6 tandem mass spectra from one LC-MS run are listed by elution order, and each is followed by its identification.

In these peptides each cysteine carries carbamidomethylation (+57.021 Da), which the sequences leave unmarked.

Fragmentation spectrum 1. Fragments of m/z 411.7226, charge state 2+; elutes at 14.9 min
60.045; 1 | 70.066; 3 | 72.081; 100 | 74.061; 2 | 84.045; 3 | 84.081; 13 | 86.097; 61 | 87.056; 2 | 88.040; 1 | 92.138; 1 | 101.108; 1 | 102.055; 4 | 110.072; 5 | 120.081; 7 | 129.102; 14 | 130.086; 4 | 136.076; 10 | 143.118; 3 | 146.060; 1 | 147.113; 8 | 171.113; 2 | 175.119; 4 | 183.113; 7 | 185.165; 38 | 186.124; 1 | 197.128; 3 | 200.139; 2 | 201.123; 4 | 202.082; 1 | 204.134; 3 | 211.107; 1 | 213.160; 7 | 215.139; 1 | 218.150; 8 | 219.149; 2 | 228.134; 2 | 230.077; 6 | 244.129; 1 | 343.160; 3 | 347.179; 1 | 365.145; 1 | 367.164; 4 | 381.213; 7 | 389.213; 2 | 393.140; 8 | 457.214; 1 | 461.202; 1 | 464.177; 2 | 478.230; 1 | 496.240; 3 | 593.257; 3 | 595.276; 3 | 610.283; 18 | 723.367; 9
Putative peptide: VLNDYAK (confident, 99%)
Modified residues: none
Calculated mass: 821.4283 Da
Measured neutral mass: 821.431 Da
Interpreted peaks:
mz,ion
72.081,immonium V
84.081,immonium K-NH3
86.097,immonium L/I
87.056,immonium N
88.040,immonium D
101.108,immonium K
129.102,y1-H2O
130.086,y1-NH3
136.076,immonium Y
147.113,y1
185.165,a2
200.139,y2-H2O
201.123,y2-NH3
202.082,int. ND-CO
213.160,b2
218.150,y2
228.134,int. LN
230.077,int. ND
343.160,int. LND
381.213,y3
393.140,int. NDY
464.177,int. NDYA
478.230,y4-H2O
496.240,y4
593.257,y5-NH3
610.283,y5
723.367,y6

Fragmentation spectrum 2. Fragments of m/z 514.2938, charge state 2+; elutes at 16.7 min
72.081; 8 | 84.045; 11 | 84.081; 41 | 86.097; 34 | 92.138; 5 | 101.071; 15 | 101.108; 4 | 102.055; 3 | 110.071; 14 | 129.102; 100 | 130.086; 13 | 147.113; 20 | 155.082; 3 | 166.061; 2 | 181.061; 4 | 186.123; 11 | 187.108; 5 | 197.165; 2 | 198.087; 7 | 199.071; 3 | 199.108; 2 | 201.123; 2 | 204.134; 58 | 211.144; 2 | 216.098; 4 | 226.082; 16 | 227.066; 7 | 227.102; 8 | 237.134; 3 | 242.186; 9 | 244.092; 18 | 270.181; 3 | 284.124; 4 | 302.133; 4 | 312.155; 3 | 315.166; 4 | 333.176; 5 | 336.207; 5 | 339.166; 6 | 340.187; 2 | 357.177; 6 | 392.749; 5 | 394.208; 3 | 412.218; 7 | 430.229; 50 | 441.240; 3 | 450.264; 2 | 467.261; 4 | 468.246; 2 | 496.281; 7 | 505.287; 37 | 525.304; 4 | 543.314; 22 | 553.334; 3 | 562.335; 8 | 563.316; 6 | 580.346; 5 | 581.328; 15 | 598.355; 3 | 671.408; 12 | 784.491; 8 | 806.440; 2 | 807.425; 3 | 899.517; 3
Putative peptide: QDIKLPEGK (confident, 99%)
Modified residues: none
Calculated mass: 1026.5710 Da
Measured neutral mass: 1026.573 Da
Interpreted peaks:
mz,ion
84.045,immonium E-H2O
84.081,immonium K-NH3
86.097,immonium L/I
101.071,a1
101.108,immonium K
102.055,immonium E
129.102,y1-H2O
130.086,y1-NH3
147.113,y1
186.123,y2-H2O
187.108,y2-NH3
199.108,int. PE-CO
204.134,y2
211.144,int. LP
216.098,a2
226.082,b2-H2O
227.066,b2-NH3
227.102,int. PE
242.186,int. IK
244.092,b2
284.124,int. PEG
315.166,y3-H2O
333.176,y3
336.207,y6^2
339.166,b3-H2O
340.187,int. LPE
357.177,b3
392.749,y7^2
412.218,y4-H2O
430.229,y4
441.240,b8^2
450.264,y8^2
467.261,b4-H2O
468.246,b4-NH3
505.287,prec-H2O^2
525.304,y5-H2O
543.314,y5
580.346,b5-H2O
581.328,b5-NH3
598.355,b5
671.408,y6
784.491,y7
806.440,b7-H2O
807.425,b7-NH3
899.517,y8

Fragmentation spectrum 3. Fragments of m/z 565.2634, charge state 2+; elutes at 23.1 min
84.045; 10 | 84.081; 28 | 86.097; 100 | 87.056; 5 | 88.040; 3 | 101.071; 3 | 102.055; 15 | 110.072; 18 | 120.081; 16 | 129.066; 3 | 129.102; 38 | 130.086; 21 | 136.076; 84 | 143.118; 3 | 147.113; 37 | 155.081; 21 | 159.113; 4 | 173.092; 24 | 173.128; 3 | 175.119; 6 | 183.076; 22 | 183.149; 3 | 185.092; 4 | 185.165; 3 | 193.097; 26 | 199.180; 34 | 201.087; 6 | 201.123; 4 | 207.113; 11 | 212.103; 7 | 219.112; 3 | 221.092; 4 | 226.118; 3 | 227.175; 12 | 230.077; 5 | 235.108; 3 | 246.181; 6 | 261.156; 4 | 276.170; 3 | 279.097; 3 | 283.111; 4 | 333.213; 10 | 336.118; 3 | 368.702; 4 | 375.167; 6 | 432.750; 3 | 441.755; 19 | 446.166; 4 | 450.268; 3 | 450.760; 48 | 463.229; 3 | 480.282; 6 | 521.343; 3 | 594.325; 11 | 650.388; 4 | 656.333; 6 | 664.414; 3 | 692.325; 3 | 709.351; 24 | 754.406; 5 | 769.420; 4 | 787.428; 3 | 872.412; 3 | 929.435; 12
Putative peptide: EAGYDNFSVK (confident, 99%)
Modified residues: none
Calculated mass: 1128.5088 Da
Measured neutral mass: 1128.512 Da
Interpreted peaks:
mz,ion
84.045,immonium E-H2O
84.081,immonium K-NH3
87.056,immonium N
88.040,immonium D
102.055,a1
120.081,immonium F
129.102,y1-H2O
130.086,y1-NH3
136.076,immonium Y
147.113,y1
173.092,a2
183.076,b2-H2O
201.087,b2
246.181,y2
333.213,y3
336.118,int. GYD
480.282,y4
594.325,y5
692.325,y6-NH3
709.351,y6
872.412,y7
929.435,y8

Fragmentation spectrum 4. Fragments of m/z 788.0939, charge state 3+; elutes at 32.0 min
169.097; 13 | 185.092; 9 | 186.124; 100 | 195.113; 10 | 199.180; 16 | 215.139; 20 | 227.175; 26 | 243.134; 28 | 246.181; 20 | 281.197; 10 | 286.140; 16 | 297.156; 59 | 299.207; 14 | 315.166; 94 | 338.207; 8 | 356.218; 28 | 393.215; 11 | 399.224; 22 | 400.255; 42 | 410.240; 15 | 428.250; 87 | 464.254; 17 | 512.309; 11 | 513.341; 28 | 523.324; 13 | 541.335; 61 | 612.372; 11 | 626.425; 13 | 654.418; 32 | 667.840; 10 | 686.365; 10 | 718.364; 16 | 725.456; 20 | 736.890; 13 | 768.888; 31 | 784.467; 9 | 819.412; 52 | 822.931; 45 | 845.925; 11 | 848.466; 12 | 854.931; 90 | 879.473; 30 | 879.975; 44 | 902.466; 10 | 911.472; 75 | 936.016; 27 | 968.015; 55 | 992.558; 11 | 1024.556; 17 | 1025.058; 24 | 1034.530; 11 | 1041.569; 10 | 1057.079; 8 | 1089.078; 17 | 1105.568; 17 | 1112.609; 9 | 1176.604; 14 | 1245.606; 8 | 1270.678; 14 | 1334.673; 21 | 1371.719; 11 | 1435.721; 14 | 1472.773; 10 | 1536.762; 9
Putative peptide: GKEILLATTTGTAAADRVEAM[Oxidation]VK (confident, 99%)
Modified residues: oxidation on M21
Calculated mass: 2361.2574 Da
Measured neutral mass: 2361.260 Da
Interpreted peaks:
mz,ion
169.097,b2-NH3
186.124,b2
199.180,int. IL-CO
215.139,int. EI-CO
227.175,int. IL
243.134,int. EI
246.181,y2
315.166,b3
338.207,int. EIL-H2O
356.218,int. EIL
393.215,y3
400.255,a4
410.240,b4-H2O
428.250,b4
464.254,y4
513.341,a5
523.324,b5-H2O
541.335,b5
626.425,a6
654.418,b6
667.840,y13^2
686.365,y14-CH4SO^2
718.364,y14^2
725.456,b7
736.890,y15-CH4SO^2
768.888,y15^2
784.467,y7-CH4SO
819.412,y16^2
822.931,y17-CH4SO^2
845.925,y17-H2O^2
848.466,y7
854.931,y17^2
879.473,y18-CH4SO^2
879.975,y18-CH4SO^2 iso1
902.466,y18-H2O^2
911.472,y18^2
936.016,y19-CH4SO^2
968.015,y19^2
992.558,y20-CH4SO^2
1024.556,y20^2
1025.058,y20^2 iso1
1034.530,y9
1041.569,y10-CH4SO
1057.079,y21-CH4SO^2
1089.078,y21^2
1105.568,y10
1112.609,y11-CH4SO
1176.604,y11
1270.678,y13-CH4SO
1334.673,y13
1371.719,y14-CH4SO
1435.721,y14
1472.773,y15-CH4SO
1536.762,y15

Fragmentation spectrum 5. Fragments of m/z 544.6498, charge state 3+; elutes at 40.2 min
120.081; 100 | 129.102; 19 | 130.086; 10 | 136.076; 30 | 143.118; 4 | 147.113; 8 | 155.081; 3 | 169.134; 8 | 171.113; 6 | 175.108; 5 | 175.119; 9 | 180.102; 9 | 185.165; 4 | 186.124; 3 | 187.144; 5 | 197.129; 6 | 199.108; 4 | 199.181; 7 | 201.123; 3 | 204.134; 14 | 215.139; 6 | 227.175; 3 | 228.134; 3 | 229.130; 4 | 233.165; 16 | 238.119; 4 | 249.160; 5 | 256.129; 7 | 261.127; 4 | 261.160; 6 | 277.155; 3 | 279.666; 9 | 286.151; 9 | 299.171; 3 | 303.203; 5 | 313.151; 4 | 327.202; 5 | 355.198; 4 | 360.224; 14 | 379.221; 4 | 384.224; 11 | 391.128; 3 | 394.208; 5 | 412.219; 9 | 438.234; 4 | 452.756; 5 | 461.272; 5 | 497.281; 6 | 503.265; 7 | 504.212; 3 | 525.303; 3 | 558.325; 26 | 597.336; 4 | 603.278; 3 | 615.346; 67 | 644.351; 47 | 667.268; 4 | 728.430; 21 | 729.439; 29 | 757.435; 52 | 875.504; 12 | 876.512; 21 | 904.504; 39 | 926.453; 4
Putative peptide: RPVGSFIFLGPTGVGK (confident, 99%)
Modified residues: none
Calculated mass: 1630.9195 Da
Measured neutral mass: 1630.928 Da
Interpreted peaks:
mz,ion
120.081,immonium F
129.102,y1-H2O
130.086,y1-NH3
143.118,int. LG-CO
147.113,y1
155.081,int. GP
169.134,int. PV-CO
171.113,int. LG
186.124,y2-H2O
197.129,int. PV
199.108,int. PT
204.134,y2
233.165,int. FI-CO
238.119,int. GPT-H2O
256.129,int. GPT
261.160,int. FI
279.666,y6^2
299.171,y7-H2O^2
303.203,y3
313.151,int. GPTG
355.198,int. PTGV
360.224,y4
379.221,b7^2
412.219,int. PTGVG
452.756,b8^2
461.272,y5
497.281,b5
558.325,y6
597.336,y7-H2O
615.346,y7
644.351,b6
728.430,y8
729.439,a7
757.435,b7
875.504,y9
876.512,a8
904.504,b8

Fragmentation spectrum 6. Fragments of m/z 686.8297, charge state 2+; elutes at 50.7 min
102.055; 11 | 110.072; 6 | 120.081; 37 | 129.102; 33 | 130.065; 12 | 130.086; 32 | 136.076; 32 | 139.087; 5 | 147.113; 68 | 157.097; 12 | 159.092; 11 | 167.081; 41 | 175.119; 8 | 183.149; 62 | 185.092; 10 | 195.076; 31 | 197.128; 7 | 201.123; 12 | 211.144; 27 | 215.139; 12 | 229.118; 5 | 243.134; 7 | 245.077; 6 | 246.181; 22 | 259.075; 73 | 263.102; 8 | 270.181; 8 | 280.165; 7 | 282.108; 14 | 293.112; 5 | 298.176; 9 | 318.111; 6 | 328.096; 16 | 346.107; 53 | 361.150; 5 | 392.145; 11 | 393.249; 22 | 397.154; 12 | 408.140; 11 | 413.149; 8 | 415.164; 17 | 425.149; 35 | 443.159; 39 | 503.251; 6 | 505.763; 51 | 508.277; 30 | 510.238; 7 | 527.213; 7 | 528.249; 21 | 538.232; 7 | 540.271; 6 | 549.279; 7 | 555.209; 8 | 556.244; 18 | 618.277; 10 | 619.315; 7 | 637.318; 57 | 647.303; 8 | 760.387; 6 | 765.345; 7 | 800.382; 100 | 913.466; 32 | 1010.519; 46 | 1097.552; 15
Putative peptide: QM[Oxidation]SPLYEDFVK (confident, 99%)
Modified residues: oxidation on M2
Calculated mass: 1371.6381 Da
Measured neutral mass: 1371.645 Da
Interpreted peaks:
mz,ion
102.055,immonium E
120.081,immonium F
129.102,y1-H2O
130.086,y1-NH3
136.076,immonium Y
147.113,y1
157.097,int. SP-CO
167.081,int. SP-H2O
183.149,int. PL-CO
185.092,int. SP
211.144,int. PL
245.077,int. ED
246.181,y2
259.075,b2-NH3
263.102,int. DF
280.165,int. SPL-H2O
293.112,int. YE
298.176,int. SPL
346.107,b3-NH3
392.145,int. EDF
393.249,y3
408.140,int. YED
443.159,b4-NH3
503.251,int. PLYE
505.763,y8^2
508.277,y4
540.271,y9-H2O^2
549.279,y9^2
555.209,int. YEDF
556.244,b5-NH3
618.277,int. PLYED
637.318,y5
765.345,int. PLYEDF
800.382,y6
913.466,y7
1010.519,y8
1097.552,y9

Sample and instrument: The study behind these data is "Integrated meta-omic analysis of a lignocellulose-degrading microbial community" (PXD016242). The sample: organism: SEM1b microbial consortium (Ruminiclostridium thermocellum, Coprothermobacter proteolyticus, Methanothermobacter thermautotrophicus and others); material: cells from culture; medium: spruce cellulose medium; time: 23 h. Protein cleavage by trypsin. The spectra come from Q Exactive, and fragmentation was by HCD.